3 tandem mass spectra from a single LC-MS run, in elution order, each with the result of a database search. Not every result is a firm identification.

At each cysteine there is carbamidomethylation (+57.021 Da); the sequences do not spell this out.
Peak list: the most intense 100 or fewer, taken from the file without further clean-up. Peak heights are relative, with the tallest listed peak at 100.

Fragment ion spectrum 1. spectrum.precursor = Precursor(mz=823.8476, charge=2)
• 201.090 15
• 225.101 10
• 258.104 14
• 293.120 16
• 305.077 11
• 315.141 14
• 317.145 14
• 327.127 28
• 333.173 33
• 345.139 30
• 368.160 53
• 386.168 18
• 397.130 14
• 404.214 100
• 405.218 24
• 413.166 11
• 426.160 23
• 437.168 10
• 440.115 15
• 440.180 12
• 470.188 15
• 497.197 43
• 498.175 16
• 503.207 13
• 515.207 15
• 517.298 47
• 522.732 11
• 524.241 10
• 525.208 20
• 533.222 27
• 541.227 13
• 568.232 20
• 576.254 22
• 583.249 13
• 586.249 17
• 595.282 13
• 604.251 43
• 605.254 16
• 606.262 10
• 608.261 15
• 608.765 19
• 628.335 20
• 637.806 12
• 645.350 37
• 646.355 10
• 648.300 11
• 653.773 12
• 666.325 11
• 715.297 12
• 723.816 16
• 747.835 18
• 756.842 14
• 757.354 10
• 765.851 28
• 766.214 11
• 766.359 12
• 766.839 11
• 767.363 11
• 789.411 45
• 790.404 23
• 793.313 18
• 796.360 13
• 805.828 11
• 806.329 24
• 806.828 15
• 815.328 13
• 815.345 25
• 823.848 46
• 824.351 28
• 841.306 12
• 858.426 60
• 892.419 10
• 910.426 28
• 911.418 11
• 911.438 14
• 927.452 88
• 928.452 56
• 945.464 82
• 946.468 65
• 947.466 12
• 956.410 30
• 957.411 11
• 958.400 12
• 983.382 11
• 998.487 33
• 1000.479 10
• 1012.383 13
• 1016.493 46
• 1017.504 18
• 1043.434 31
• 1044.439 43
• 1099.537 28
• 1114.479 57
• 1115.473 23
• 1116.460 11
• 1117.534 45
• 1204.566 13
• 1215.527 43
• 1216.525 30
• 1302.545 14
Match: AEGSSTASS[+79.9663]GSQLAEGK - highly likely, 95%
Mods: phosphorylation on S9 | Intensity explained: 55% | Taxon: Homo sapiens | Order not fixed by the main ion series: A1-E2, G10-S11, E15-K17
Peak labels: 201.090 b2, 258.104 b3, 317.145 a4, 327.127 b4-18, 333.173 y3, 345.139 b4, 404.214 y4, 405.218 y4+i, 440.115 int(S[+79.9663]GSQ), 470.188 y9-17(2+), 515.207 b6-18, 517.298 y5, 533.222 b6, 586.249 b7-18, 604.251 b7, 605.254 b7+i, 606.262 b7+2i, 608.261 y12(2+), 608.765 y12(2+)+i, 628.335 y6-17, 645.350 y6, 646.355 y6+i, 715.297 y15-17(2+), 723.816 y15(2+), 789.411 y8, 815.328 precursor-17(2+), 823.848 precursor(2+), 824.351 precursor(2+)+i, 858.426 y9-98, 945.464 y10-98, 946.468 y10-98+i, 947.466 y10-98+2i, 956.410 y9, 957.411 y9+i, 1016.493 y11-98, 1017.504 y11-98+i, 1043.434 y10, 1114.479 y11, 1115.473 y11+i, 1117.534 y12-98, 1204.566 y13-98, 1215.527 y12, 1216.525 y12+i, 1302.545 y13

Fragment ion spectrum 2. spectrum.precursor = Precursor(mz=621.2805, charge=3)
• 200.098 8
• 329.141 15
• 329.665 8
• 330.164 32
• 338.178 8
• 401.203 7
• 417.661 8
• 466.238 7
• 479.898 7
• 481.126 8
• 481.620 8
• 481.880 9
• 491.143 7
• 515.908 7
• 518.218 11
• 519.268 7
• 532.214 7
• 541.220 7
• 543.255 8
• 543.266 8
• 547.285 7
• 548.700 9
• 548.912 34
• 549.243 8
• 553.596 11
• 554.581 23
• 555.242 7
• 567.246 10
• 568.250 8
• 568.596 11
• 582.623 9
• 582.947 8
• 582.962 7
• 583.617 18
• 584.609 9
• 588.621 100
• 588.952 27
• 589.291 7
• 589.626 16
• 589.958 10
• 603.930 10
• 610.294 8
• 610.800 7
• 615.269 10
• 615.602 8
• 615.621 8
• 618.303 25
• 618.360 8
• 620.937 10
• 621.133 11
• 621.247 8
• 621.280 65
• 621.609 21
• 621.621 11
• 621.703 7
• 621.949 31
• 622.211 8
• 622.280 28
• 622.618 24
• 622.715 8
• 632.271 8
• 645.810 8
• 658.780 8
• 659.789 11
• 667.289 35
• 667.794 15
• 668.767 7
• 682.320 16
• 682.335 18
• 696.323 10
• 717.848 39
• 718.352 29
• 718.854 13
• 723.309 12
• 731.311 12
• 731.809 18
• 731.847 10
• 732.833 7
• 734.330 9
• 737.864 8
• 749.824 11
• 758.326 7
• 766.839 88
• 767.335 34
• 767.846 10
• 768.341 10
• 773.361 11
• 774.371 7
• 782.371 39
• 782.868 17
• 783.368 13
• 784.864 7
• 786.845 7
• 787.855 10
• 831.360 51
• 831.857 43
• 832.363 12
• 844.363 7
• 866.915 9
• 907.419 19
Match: SLEAQAEKYS[+79.9663]QKEDR - almost certain, 99%
Mods: phosphorylation on S10 | Intensity explained: 60% | Taxon: Homo sapiens | Order not fixed by the main ion series: S1-L2, A6-E7, K8-S10, K12-E13
Peak labels: 329.665 y5-17(2+), 330.164 b3, 338.178 y5(2+), 401.203 b4, 547.285 y4, 567.246 y8(2+), 588.621 precursor-98(3+), 588.952 precursor-98(3+)+i, 589.291 precursor-98(3+)+2i, 615.269 precursor-18(3+), 615.602 precursor-18(3+)+i, 618.303 y10-98(2+), 621.280 precursor(3+), 621.609 precursor(3+)+i, 621.949 precursor(3+)+2i, 622.280 precursor(3+)+3i, 658.780 y10-17(2+), 667.289 y10(2+), 667.794 y10(2+)+i, 682.335 y11-98(2+), 717.848 y12-98(2+), 718.352 y12-98(2+)+i, 718.854 y12-98(2+)+2i, 731.311 y11(2+), 731.809 y11(2+)+i, 737.864 b13-98(2+), 758.326 y12-17(2+), 766.839 y12(2+), 767.335 y12(2+)+i, 782.371 y13-98(2+), 782.868 y13-98(2+)+i, 783.368 y13-98(2+)+2i, 786.845 b13(2+), 831.360 y13(2+), 831.857 y13(2+)+i, 832.363 y13(2+)+2i, 844.363 b14(2+), 907.419 y7-98

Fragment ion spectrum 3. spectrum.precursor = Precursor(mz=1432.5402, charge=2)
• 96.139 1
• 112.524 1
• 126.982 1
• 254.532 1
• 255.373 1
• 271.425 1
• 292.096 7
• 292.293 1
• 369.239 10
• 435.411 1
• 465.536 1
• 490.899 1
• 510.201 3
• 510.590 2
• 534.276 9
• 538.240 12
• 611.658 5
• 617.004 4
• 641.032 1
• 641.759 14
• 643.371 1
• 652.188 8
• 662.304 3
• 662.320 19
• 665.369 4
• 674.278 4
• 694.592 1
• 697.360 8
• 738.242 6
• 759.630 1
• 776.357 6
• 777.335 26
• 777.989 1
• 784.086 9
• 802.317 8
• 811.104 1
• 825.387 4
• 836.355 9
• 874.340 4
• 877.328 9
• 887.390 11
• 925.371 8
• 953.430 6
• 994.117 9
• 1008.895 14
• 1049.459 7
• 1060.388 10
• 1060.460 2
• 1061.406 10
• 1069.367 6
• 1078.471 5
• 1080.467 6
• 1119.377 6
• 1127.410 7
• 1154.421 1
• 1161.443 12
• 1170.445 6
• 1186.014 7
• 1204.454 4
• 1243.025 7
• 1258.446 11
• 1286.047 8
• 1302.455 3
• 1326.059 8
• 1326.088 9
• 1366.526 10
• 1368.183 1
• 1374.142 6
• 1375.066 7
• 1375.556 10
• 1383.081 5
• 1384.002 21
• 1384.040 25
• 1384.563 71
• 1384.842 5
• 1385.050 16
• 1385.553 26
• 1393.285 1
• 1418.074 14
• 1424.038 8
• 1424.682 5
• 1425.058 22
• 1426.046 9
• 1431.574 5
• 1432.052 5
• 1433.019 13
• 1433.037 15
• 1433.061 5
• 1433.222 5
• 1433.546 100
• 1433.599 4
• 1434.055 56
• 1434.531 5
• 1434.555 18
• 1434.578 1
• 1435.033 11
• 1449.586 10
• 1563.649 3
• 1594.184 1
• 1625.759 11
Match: REEEEEEEGSIMNGS[+79.9663]TAEDEEQTR - more likely than not, 75%; REEEEEEEGSIMNGST[+79.9663]AEDEEQTR - less likely, 15%
Localization is not certain.
Taxon: Homo sapiens
Peak labels (first sequence): 662.304 y5, 777.335 y6, 802.317 b6, 874.340 y15(2+), 1060.388 b8, 1060.460 y9-18, 1078.471 y9, 1204.454 b10, 1424.038 precursor-17(2+), 1449.586 y13-98

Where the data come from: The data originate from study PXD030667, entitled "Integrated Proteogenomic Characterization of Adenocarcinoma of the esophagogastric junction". Sample organism: Homo sapiens. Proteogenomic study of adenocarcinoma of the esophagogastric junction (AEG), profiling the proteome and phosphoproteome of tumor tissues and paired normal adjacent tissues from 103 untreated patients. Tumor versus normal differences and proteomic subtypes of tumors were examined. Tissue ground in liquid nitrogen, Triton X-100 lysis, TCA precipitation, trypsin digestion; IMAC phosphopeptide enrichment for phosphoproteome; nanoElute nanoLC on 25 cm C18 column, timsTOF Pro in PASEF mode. The digest was prepared with trypsin.